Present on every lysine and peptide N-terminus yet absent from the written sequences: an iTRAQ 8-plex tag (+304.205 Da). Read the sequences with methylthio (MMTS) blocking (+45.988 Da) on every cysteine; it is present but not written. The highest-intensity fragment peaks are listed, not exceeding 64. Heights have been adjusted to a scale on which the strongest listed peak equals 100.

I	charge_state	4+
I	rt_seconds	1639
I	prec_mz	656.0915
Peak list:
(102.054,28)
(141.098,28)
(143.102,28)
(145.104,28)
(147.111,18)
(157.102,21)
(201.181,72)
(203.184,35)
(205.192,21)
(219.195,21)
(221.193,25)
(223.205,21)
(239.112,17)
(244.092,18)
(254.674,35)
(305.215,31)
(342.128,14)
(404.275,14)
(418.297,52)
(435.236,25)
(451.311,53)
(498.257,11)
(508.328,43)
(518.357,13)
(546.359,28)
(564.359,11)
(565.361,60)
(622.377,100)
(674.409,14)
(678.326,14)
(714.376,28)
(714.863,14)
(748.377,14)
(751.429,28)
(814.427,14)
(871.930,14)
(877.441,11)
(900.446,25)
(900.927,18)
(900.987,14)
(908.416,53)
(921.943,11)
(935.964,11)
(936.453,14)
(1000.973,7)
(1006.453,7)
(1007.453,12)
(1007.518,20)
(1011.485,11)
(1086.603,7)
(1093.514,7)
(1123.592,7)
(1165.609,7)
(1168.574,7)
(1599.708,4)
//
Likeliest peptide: LQQQQRPEDAEDGAEGGGK (confidence 0.99)
Cleavages seen: 12 of 18
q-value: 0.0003
Protein match: RNA cytosine C(5)-methyltransferase NSUN2 (NSUN2, Q08J23)
Residues: 10-28
Protein's organism: Homo sapiens
Observed mass: 2620.337 Da
Order not shown by the fragments: Q4-D9, A10-E11
Matched peaks: E immonium = 102.054, internal-DGA = 244.092, y2 2+ = 254.674, whole tag = 305.215, internal-PED = 342.128, b1 = 418.297, y1 = 451.311, a2 = 518.357, b2 = 546.359, y3 = 565.361, y4 = 622.377, b3 = 674.409, b9 2+ = 714.376, y5 = 751.429, b11 2+ = 814.427, b12 2+ = 871.930, b13 2+ = 900.446, b14 2+ = 935.964, y18-H2O 2+ = 1093.514

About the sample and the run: Sample source (organism): Homo sapiens. Conditions of this sample: strain: Calu-3; material: cells. Proteins were subjected to digestion with trypsin. Instrument: TripleTOF 5600.